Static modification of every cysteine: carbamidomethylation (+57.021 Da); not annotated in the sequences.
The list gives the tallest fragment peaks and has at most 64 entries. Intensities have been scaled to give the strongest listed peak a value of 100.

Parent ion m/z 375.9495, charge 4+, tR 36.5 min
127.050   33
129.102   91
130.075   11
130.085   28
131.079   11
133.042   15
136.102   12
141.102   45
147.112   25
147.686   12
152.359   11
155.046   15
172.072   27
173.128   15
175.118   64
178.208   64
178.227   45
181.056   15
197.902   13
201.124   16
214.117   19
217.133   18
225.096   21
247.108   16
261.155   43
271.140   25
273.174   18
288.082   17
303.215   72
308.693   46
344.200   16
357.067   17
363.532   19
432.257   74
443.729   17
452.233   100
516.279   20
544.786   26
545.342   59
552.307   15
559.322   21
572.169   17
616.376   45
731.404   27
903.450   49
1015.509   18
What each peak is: 175.12 y1, 273.17 y4(2+), 288.08 int(GDD), 303.22 y2, 308.69 y5(2+), 432.26 y3, 452.23 y8(2+), 545.34 y4, 616.38 y5, 731.40 y6, 903.45 y8
Peptide call: IGNAK(gg)GDDALEKR
ID confidence: high, 99%
Lower-ranked matches: nothing close
PTMs: a diglycine remnant of ubiquitin on K5; Chemical formula: C61H105N21O23; Calculated mass: 1499.7692 Da; Error: -0.2 ppm; Intensity explained: 41%; Backbone bonds with an ion: 7 of 12; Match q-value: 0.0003; From protein: Phosphoserine aminotransferase (PSAT1, Q9Y617); Residues: 307-319; Species: Homo sapiens

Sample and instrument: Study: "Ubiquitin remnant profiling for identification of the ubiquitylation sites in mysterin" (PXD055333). Sample species: Homo sapiens. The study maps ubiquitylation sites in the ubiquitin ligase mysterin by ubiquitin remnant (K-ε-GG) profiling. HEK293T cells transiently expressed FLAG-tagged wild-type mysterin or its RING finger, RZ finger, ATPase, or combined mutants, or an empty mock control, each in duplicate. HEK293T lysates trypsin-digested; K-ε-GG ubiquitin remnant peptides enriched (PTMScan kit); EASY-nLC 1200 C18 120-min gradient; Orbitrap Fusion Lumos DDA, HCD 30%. Experimental condition: strain: HEK293T; material: cells; genotype: mysterin RZ finger mutant (H4509A) overexpression; extract: K-ε-GG ubiquitin remnant peptide enrichment. Digest: trypsin. These are HCD spectra acquired on Orbitrap Fusion Lumos.